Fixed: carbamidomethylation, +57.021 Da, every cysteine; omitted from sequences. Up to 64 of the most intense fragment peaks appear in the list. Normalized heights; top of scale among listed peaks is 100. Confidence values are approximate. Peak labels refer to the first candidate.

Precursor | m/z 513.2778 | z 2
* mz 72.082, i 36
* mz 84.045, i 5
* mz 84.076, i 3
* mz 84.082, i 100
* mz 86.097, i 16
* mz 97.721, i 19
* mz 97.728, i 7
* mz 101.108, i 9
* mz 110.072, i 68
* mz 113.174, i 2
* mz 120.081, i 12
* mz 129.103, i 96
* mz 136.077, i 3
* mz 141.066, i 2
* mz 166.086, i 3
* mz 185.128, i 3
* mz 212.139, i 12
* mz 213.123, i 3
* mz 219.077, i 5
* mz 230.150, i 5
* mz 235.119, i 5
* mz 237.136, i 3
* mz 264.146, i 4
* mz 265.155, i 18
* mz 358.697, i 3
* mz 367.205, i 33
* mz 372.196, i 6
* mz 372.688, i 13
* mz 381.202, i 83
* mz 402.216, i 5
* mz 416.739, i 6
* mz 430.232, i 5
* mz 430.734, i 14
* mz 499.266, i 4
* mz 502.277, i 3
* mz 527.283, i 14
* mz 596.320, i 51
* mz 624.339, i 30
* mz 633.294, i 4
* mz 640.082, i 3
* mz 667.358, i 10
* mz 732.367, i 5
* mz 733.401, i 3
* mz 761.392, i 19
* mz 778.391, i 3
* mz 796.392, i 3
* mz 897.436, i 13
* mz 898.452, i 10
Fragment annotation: {"y1": 166.09, "y2": 265.16, "y3": 402.22, "y4": 499.27, "y5": 596.32, "y6": 667.36, "y7": 796.39, "y8": 897.44, "b2": 230.15, "b4": 430.23, "b5": 527.28, "b5 2+": 264.15, "b6": 624.34, "b7": 761.39, "b7 2+": 381.20, "b8 2+": 430.73, "y7-H2O": 778.39, "b2-H2O": 212.14, "b2-NH3": 213.12, "b7-H2O 2+": 372.20, "b7-NH3 2+": 372.69, "a1": 101.11, "a7": 733.40, "int(PH)": 235.12, "int(HV)": 237.14, "imm(V)": 72.08, "imm(E-H2O)": 84.05, "imm(K-NH3)": 84.08, "imm(H)": 110.07, "imm(F)": 120.08}
Leading candidate: KTEAPPHVF (99%)
Mods: none
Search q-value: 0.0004
Precursor neutral mass: 1024.541 Da
Peptide ends: one end was not made by the enzyme
Residues whose order the peaks leave open: none

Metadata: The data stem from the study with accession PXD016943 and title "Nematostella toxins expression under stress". Taxonomy: Nematostella vectensis. The digest was prepared with trypsin. Mass spectrometer: Q Exactive. Fragmentation method: HCD.